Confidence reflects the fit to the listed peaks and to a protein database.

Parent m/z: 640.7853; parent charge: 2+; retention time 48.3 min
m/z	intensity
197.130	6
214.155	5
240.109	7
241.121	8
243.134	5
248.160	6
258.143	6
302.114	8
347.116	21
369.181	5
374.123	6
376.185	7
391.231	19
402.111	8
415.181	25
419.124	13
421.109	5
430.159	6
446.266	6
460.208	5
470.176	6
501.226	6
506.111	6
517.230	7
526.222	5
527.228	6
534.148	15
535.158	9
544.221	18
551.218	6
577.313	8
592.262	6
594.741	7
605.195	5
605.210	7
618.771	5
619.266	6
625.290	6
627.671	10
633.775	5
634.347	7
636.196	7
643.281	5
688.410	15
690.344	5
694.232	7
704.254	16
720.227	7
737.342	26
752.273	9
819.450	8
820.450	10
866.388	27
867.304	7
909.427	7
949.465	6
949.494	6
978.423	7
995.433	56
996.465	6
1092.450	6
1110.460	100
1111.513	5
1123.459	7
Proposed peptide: [Carbamidomethyl]-IDESDGTSANSK
Confidence: uncertain
Assignments: {"a2+": 258.143, "b3+": 415.181, "y9+": 866.388, "y10+": 995.433, "y11-H2O+": 1092.450, "y11+": 1110.460}

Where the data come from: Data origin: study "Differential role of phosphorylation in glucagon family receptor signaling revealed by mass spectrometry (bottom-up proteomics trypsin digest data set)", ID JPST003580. This one is from Homo sapiens. Experimental condition: strain: FreeStyle 293-F; material: cells; treatment: vehicle (DMSO); time: 10 min. Digestion: trypsin.